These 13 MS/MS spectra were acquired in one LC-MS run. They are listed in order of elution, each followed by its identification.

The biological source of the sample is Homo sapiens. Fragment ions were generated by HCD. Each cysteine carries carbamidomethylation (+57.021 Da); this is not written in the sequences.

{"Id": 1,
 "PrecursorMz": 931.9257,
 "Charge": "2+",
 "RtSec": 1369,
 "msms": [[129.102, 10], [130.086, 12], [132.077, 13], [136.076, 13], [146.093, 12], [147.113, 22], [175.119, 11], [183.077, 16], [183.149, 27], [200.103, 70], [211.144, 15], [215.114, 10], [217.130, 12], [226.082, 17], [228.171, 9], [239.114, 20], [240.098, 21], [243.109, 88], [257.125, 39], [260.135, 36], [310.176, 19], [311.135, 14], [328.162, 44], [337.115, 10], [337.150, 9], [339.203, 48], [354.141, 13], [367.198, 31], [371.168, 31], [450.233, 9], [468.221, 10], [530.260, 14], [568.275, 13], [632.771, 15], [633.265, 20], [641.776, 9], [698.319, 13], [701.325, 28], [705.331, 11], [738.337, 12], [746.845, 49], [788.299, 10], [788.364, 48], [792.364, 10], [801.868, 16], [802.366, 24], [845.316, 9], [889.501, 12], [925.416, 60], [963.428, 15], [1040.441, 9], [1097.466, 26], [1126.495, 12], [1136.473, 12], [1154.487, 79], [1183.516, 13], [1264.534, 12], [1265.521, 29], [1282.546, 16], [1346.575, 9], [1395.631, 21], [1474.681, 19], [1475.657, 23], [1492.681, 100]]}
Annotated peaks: 147.113 y1 +K; 310.176 y2 +Y; 367.198 y3 +G; 530.260 y4 +Y; 701.325 y6 +GN; 788.364 y7 +S; 925.416 y8 +H; 1040.441 y9 +D; 1097.466 y10 +G; 1154.487 y11 +G; 1282.546 y12 +Q; 641.776 y12^2; 1395.631 y13 +L; 698.319 y13^2; 1492.681 y14 +P; 746.845 y14^2; 243.109 b2 +(carb)-AQ; 371.168 b3 +Q; 468.221 b4 +P; 129.102 y1-18; 130.086 y1-17; 1136.473 y11-18; 1264.534 y12-18; 1265.521 y12-17; 632.771 y12-18^2; 633.265 y12-17^2; 1474.681 y14-18; 1475.657 y14-17; 738.337 y14-17^2; 801.868 y15-18^2; 802.366 y15-17^2; 226.082 b2-17; 354.141 b3-17; 215.114 a2; 183.149 internal PL-28; 211.144 internal PL; 257.125 internal QQ; 339.203 internal QPL; 568.275 internal PLQGGD; 136.076 immonium Y
Peptide candidates:
- (carb)-AQQPLQGGDHSGNYGYK	high

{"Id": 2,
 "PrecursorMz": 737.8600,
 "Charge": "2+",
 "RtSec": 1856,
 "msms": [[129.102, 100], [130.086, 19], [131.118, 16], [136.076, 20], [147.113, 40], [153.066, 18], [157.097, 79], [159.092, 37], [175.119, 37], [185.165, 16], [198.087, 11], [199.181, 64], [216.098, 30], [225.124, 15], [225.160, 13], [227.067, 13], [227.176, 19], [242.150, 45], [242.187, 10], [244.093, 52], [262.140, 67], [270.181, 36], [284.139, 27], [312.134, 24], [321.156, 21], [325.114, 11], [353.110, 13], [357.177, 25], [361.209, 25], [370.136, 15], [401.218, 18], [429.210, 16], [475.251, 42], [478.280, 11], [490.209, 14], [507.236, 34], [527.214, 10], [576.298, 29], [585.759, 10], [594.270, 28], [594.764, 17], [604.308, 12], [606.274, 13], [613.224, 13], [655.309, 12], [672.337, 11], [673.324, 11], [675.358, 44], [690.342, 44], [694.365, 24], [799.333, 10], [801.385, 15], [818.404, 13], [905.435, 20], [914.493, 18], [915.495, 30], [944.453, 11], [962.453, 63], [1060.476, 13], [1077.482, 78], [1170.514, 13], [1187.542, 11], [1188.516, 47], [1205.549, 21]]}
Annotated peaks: 147.113 y1 +K; 262.140 y2 +D; 361.209 y3 +V; 475.251 y4 +N; 576.298 y5 +T; 690.342 y6 +N; 818.404 y7 +Q; 905.435 y8 +S; 962.453 y9 +G; 1077.482 y10 +D; 1205.549 y11 +Q; 157.097 b1 +(carb)-L; 270.181 b2 +I; 130.086 y1-17; 672.337 y6-18; 1188.516 y11-17; 594.270 y11-18^2; 594.764 y11-17^2; 129.102 a1; 242.187 a2; 198.087 internal SQ-18; 216.098 internal SQ; 242.150 internal IQ; 244.093 internal QD; 357.177 internal IQD; 429.210 internal NTNV
Peptide candidates:
- (carb)-LIQDGSQNTNVDK	high

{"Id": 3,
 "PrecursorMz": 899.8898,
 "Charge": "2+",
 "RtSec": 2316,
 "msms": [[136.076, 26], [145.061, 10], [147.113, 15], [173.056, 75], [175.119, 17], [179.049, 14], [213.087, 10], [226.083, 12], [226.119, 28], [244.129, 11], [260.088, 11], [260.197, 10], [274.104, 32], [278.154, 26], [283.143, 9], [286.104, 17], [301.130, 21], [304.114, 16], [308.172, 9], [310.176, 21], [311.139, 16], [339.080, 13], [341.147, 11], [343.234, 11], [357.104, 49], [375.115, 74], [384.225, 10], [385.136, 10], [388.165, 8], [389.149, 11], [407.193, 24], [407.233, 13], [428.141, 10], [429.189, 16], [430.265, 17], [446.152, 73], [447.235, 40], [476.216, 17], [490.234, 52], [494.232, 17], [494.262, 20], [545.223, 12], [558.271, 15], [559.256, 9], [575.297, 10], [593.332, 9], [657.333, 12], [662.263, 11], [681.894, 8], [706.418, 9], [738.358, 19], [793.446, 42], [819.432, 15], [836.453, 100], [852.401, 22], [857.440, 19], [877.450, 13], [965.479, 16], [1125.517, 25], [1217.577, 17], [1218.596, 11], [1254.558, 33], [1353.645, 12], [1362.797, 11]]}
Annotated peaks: 147.113 y1 +K; 310.176 y2 +Y; 447.235 y3 +H; 575.297 y4 +Q; 738.358 y5 +Y; 852.401 y6 +N; 965.479 y7 +L; 1125.517 y8 +C; 1254.558 y9 +E; 173.056 b1 +(carb)-E; 260.088 b2 +S; 375.115 b3 +D; 446.152 b4 +A; 545.223 b5 +V; 558.271 y4-17; 357.104 b3-18; 428.141 b4-18; 145.061 a1; 274.104 internal SDA; 301.130 internal HY; 388.165 internal CLN; 389.149 internal VEC; 429.189 internal YQH; 136.076 immonium Y
Peptide candidates:
- (carb)-ESDAVECLNYQHYK	high

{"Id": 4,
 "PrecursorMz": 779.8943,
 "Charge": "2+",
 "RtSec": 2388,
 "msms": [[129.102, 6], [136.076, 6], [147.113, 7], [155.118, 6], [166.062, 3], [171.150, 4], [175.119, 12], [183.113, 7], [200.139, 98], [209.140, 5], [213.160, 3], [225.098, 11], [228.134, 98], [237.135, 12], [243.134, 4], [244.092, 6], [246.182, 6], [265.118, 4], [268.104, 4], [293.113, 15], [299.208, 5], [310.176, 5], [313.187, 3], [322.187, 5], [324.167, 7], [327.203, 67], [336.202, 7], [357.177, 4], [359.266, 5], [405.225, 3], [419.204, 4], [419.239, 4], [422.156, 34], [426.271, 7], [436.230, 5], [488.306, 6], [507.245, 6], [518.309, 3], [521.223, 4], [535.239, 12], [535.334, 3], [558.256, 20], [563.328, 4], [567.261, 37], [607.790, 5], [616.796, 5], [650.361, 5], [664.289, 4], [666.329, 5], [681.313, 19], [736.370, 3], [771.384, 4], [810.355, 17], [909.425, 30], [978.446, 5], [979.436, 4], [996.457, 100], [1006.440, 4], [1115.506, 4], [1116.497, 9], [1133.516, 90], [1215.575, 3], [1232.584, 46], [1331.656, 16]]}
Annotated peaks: 175.119 y1 +R; 322.187 y2 +F; 436.230 y3 +N; 681.313 y5 +NM; 810.355 y6 +E; 909.425 y7 +V; 996.457 y8 +S; 1133.516 y9 +H; 1232.584 y10 +V; 616.796 y10^2; 1331.656 y11 +V; 666.329 y11^2; 228.134 b2 +NI; 327.203 b3 +V; 426.271 b4 +V; 563.328 b5 +H; 650.361 b6 +S; 419.204 y3-17; 664.289 y5-17; 978.446 y8-18; 979.436 y8-17; 1115.506 y9-18; 1116.497 y9-17; 558.256 y9-18^2; 607.790 y10-18^2; 310.176 b3-17; 200.139 a2; 299.208 a3; 535.334 a5; 771.384 precursor-17^2; 209.140 internal VH-28; 213.160 internal IV; 225.098 internal HS; 237.135 internal VH; 244.092 internal EN; 324.167 internal VHS; 336.202 internal VVH
Peptide candidates:
- NIVVHSVENMNFR	high

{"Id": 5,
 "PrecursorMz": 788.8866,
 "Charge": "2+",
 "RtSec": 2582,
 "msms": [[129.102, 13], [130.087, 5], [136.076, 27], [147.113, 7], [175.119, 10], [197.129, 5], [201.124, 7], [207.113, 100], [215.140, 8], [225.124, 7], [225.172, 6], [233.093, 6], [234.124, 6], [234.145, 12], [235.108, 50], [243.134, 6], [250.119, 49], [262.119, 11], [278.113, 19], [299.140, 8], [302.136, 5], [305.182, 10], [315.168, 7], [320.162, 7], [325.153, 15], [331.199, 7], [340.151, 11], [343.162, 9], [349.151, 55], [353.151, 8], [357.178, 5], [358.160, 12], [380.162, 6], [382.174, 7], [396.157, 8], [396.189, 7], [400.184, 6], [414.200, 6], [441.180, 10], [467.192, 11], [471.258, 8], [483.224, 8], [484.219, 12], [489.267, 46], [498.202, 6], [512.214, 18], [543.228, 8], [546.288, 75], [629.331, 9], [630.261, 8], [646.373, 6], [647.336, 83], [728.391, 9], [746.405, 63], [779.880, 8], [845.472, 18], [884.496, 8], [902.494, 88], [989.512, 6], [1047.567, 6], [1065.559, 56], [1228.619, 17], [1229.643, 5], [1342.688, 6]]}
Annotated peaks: 147.113 y1 +K; 234.145 y2 +S; 305.182 y3 +A; 489.267 y5 +PS; 546.288 y6 +G; 647.336 y7 +T; 746.405 y8 +V; 845.472 y9 +V; 902.494 y10 +G; 1065.559 y11 +Y; 1228.619 y12 +Y; 235.108 b2 +SF; 349.151 b3 +N; 512.214 b4 +Y; 129.102 y1-18; 130.087 y1-17; 471.258 y5-18; 629.331 y7-18; 315.168 y7-18^2; 728.391 y8-18; 207.113 a2; 484.219 a4; 779.880 precursor-18^2; 201.124 internal VT; 234.124 internal FN-28; 250.119 internal NY-28; 262.119 internal FN; 278.113 internal NY; 320.162 internal YGV; 343.162 internal TGPS; 441.180 internal NYY; 483.224 internal YYGV; 498.202 internal NYYG; 136.076 immonium Y
Peptide candidates:
- SFNYYGVVTGPSASK	high

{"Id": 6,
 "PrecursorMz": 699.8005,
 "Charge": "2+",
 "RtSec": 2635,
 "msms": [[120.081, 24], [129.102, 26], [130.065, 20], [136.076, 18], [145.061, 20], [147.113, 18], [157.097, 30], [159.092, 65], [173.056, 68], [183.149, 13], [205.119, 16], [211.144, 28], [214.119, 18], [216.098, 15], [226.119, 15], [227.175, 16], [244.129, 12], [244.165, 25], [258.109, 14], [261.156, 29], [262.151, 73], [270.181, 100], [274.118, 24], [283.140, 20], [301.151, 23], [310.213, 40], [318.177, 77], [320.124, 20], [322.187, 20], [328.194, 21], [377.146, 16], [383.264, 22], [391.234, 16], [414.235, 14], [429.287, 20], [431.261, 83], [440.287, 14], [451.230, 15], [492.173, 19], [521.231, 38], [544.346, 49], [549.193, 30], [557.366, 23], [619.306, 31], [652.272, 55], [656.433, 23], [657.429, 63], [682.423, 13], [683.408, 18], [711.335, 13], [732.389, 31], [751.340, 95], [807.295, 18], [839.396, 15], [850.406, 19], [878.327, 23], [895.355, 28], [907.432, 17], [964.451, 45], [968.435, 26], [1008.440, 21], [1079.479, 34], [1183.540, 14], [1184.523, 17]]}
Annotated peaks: 262.151 y2 +SR; 521.231 y5 +GSD; 652.272 y6 +M; 751.340 y7 +V; 850.406 y8 +V; 907.432 y9 +G; 964.451 y10 +G; 1079.479 y11 +D; 173.056 b1 +(carb)-E; 320.124 b2 +F; 492.173 b4 +DG; 549.193 b5 +G; 145.061 a1; 214.119 internal GGV; 377.146 internal FDGG; 120.081 immonium F
Peptide candidates:
- (carb)-EFDGGVVMGSDSR	high

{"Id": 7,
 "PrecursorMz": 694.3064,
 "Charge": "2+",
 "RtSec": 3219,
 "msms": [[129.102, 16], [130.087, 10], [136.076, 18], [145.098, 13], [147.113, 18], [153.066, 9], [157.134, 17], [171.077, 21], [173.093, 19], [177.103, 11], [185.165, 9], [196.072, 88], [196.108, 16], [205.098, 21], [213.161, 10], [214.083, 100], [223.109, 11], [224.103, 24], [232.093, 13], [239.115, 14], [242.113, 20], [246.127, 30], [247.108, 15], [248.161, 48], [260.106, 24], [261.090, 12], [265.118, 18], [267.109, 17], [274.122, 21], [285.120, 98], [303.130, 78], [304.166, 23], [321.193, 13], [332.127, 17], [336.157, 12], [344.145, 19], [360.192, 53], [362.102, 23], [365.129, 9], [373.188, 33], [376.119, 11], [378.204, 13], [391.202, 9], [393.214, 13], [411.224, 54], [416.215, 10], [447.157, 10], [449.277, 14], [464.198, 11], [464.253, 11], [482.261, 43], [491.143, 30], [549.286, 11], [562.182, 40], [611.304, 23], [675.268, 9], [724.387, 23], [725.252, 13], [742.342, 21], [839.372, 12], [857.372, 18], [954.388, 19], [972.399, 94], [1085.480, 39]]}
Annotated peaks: 147.113 y1 +K; 248.161 y2 +T; 411.224 y3 +Y; 482.261 y4 +A; 611.304 y5 +E; 742.342 y6 +M; 857.372 y7 +D; 972.399 y8 +D; 1085.480 y9 +I; 232.093 b2 +(carb)-ST; 303.130 b3 +A; 416.215 b4 +I; 129.102 y1-18; 130.087 y1-17; 393.214 y3-18; 464.253 y4-18; 954.388 y8-18; 214.083 b2-18; 285.120 b3-18; 145.098 internal TA-28; 173.093 internal TA; 247.108 internal YT-18; 261.090 internal ME; 265.118 internal YT; 332.127 internal MEA; 336.157 internal AYT; 344.145 internal IDD; 362.102 internal DDM; 376.119 internal DME; 447.157 internal DMEA; 491.143 internal DDME; 136.076 immonium Y
Peptide candidates:
- (carb)-STAIDDMEAYTK	high

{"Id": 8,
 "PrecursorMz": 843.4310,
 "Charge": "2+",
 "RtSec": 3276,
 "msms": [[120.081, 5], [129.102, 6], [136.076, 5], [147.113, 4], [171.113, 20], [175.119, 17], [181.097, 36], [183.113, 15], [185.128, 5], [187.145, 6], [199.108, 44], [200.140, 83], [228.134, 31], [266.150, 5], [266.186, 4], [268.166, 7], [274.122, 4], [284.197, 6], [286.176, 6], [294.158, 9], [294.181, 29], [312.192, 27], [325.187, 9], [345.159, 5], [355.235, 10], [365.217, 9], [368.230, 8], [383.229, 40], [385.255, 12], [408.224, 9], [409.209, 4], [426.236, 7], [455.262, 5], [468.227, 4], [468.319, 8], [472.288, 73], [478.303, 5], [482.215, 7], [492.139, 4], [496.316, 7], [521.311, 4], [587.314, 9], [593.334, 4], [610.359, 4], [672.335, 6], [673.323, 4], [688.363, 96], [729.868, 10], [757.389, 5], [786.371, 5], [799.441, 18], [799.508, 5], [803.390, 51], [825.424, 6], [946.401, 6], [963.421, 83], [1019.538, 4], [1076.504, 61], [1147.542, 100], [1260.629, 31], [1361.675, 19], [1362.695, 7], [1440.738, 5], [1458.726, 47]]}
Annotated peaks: 175.119 y1 +R; 385.255 y3 +PL; 472.288 y4 +S; 587.314 y5 +D; 688.363 y6 +T; 803.390 y7 +N(deam); 963.421 y8 +C; 482.215 y8^2; 1076.504 y9 +L; 1147.542 y10 +A; 1260.629 y11 +I; 1361.675 y12 +T; 1458.726 y13 +P; 729.868 y13^2; 228.134 b2 +NL; 325.187 b3 +P; 426.236 b4 +T; 610.359 b6 +IA; 368.230 y3-17; 455.262 y4-17; 946.401 y8-17; 672.335 y12-18^2; 408.224 b4-18; 409.209 b4-17; 521.311 b5-18; 593.334 b6-17; 200.140 a2; 171.113 internal PT-28; 181.097 internal PT-18; 185.128 internal IA; 199.108 internal PT; 268.166 internal TIA-18; 274.122 internal LC; 286.176 internal TIA; 294.181 internal LPT-18; 312.192 internal LPT; 345.159 internal ALC; 383.229 internal PTIA; 492.139 internal CN(deam)TD; 496.316 internal PTIAL
Peptide candidates:
- NLPTIALCN(deam)TDSPLR	high

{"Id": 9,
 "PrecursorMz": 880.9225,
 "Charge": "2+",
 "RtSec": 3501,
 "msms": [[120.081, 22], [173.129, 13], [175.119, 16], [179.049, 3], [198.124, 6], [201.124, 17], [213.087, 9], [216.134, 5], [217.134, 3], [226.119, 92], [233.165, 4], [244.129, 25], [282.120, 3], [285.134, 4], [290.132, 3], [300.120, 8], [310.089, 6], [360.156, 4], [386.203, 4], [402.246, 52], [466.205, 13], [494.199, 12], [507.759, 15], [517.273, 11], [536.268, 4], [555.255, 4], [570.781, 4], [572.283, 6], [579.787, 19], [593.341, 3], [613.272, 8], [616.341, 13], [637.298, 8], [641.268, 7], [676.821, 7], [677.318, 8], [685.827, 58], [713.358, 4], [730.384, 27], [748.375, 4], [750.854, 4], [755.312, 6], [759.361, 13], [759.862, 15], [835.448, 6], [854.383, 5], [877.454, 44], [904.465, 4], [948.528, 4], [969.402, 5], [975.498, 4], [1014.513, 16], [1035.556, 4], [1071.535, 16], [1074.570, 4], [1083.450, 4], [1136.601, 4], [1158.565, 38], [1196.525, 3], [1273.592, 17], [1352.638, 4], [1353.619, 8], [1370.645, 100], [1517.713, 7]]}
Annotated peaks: 175.119 y1 +R; 402.246 y3 +NI; 517.273 y4 +D; 616.341 y5 +V; 730.384 y6 +N; 877.454 y7 +F; 1014.513 y8 +H; 507.759 y8^2; 1071.535 y9 +G; 536.268 y9^2; 1158.565 y10 +S; 579.787 y10^2; 1273.592 y11 +D; 637.298 y11^2; 1370.645 y12 +P; 685.827 y12^2; 1517.713 y13 +F; 759.361 y13^2; 244.129 b2 +(carb)-SI; 713.358 y6-17; 570.781 y10-18^2; 1352.638 y12-18; 1353.619 y12-17; 676.821 y12-18^2; 677.318 y12-17^2; 750.854 y13-17^2; 226.119 b2-18; 216.134 a2; 213.087 internal PD; 282.120 internal SGH; 285.134 internal HF; 300.120 internal PDS; 360.156 internal FPD; 494.199 internal PDSGH; 641.268 internal PDSGHF; 120.081 immonium F; 759.862 y13^2+i
Peptide candidates:
- (carb)-SIFPDSGHFNVDNIR	high

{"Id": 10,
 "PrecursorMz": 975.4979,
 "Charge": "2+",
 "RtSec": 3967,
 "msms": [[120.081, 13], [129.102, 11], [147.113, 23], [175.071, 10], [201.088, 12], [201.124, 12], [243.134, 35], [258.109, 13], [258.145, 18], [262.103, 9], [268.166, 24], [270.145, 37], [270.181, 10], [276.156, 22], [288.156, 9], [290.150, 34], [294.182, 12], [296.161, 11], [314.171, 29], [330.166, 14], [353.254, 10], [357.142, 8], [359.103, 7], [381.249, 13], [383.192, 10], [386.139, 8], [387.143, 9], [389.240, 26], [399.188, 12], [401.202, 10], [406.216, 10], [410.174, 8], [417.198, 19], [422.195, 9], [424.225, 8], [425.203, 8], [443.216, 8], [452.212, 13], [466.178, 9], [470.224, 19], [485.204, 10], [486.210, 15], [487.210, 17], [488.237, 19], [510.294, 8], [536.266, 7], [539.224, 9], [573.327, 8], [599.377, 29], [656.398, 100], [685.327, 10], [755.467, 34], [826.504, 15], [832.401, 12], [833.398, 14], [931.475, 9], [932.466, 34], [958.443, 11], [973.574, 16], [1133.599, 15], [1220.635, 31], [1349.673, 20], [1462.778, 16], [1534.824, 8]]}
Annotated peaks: 147.113 y1 +K; 276.156 y2 +E; 389.240 y3 +I; 599.377 y5 +PI; 656.398 y6 +G; 755.467 y7 +V; 826.504 y8 +A; 973.574 y9 +F; 1133.599 y10 +C; 1220.635 y11 +S; 1349.673 y12 +E; 175.071 b2 +SS; 288.156 b3 +L; 417.198 b4 +E; 488.237 b5 +A; 129.102 y1-18; 258.145 y2-18; 270.145 b3-18; 399.188 b4-18; 470.224 b5-18; 201.088 internal EA; 201.124 internal SL; 243.134 internal LE; 268.166 internal GPI; 296.161 internal LEA-18; 314.171 internal LEA; 330.166 internal SLE; 381.249 internal GPII; 401.202 internal SLEA; 443.216 internal EALE; 466.178 internal SCFA; 120.081 immonium F
Peptide candidates:
- SSLEALESCFAVGPIIEK	high

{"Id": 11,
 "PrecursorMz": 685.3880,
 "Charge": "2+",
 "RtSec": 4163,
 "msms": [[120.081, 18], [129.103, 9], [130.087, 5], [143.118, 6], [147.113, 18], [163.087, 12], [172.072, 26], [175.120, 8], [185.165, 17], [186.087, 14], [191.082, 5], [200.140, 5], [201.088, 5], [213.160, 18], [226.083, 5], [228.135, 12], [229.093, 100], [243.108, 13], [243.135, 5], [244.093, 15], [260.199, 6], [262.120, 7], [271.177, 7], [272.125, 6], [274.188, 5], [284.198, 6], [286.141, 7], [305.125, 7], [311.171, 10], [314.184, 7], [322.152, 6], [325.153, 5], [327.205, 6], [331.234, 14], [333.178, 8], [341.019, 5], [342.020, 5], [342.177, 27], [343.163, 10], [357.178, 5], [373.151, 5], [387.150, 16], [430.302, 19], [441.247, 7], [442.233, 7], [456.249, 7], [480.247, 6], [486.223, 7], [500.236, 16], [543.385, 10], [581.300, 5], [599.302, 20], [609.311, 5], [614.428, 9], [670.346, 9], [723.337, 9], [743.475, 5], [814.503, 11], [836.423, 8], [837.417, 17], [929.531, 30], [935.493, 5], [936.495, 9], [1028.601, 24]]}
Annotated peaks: 147.113 y1 +K; 260.199 y2 +L; 331.234 y3 +A; 430.302 y4 +V; 543.385 y5 +L; 614.428 y6 +A; 743.475 y7 +E; 814.503 y8 +A; 929.531 y9 +D; 1028.601 y10 +V; 172.072 b2 +(carb)-AG; 229.093 b3 +G; 342.177 b4 +L; 441.247 b5 +V; 129.103 y1-18; 130.087 y1-17; 314.184 a4; 185.165 internal LV-28; 201.088 internal AE; 213.160 internal LV; 228.135 internal GGL; 272.125 internal AEA; 284.198 internal ALV; 286.141 internal VDA; 327.205 internal GGLV; 387.150 internal DAEA
Peptide candidates:
- (carb)-AGGLVDAEALVALK	high

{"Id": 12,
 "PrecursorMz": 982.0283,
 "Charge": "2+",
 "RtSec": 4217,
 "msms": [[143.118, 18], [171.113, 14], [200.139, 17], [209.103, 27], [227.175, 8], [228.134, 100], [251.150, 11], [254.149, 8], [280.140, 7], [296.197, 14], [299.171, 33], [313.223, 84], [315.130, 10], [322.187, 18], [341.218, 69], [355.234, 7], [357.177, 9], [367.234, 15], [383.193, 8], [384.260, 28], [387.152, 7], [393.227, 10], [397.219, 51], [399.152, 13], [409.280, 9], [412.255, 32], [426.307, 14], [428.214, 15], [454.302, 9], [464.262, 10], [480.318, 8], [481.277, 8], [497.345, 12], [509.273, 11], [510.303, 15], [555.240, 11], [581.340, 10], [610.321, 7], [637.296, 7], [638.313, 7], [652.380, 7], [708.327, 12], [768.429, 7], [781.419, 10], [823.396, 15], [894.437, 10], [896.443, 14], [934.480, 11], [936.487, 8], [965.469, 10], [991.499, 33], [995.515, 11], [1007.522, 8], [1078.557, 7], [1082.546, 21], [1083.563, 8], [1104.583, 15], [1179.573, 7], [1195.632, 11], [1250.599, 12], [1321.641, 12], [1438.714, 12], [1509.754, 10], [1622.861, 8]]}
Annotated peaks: 397.219 y4; 510.303 y5 +L; 581.340 y6 +A; 652.380 y7 +A; 781.419 y8 +E; 896.443 y9 +D; 995.515 y10 +V; 1082.546 y11 +S; 1195.632 y12 +L; 1438.714 y14 +NE; 1509.754 y15 +A; 171.113 b2 +IG; 228.134 b3 +G; 341.218 b4 +I; 454.302 b5 +L; 768.429 b8 +ANE; 143.118 a2; 200.139 a3; 313.223 a4; 426.307 a5; 280.140 internal HAA; 299.171 internal LAN; 315.130 internal ANE; 322.187 internal ALH; 355.234 internal GILA; 357.177 internal NEL; 387.152 internal DEAA; 393.227 internal AALH; 412.255 internal ILAN; 428.214 internal LANE
Peptide candidates:
- IGGILANELSVDEAALHAAV	high

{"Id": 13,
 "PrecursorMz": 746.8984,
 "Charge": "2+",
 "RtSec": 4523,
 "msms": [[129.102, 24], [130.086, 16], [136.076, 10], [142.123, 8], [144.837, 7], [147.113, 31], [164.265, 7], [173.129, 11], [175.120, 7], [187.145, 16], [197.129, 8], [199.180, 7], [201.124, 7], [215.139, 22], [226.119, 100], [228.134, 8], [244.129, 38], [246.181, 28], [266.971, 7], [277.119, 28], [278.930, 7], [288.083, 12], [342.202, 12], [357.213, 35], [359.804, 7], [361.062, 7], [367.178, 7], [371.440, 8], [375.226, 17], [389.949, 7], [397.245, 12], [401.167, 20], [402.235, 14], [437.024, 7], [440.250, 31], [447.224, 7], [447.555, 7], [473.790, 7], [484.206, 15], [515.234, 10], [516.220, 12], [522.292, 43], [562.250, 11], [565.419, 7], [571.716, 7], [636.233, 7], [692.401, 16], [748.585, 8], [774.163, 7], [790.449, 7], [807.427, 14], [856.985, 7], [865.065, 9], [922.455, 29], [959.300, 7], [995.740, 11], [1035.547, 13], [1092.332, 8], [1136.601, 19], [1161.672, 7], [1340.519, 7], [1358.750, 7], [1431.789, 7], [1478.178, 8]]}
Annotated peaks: 147.113 y1 +K; 246.181 y2 +V; 375.226 y3 +E; 522.292 y4 +F; 692.401 y6 +GI; 807.427 y7 +D; 922.455 y8 +D; 1035.547 y9 +I; 1136.601 y10 +T; 244.129 b2 +(carb)-SI; 357.213 b3 +L; 129.102 y1-18; 130.086 y1-17; 226.119 b2-18; 440.250 b4-18; 187.145 internal LT-28; 197.129 internal LT-18; 215.139 internal LT; 277.119 internal FE; 288.083 internal DDG; 401.167 internal IDDG; 447.224 internal GIFE
Peptide candidates:
- (carb)-SILTIDDGIFEVK	high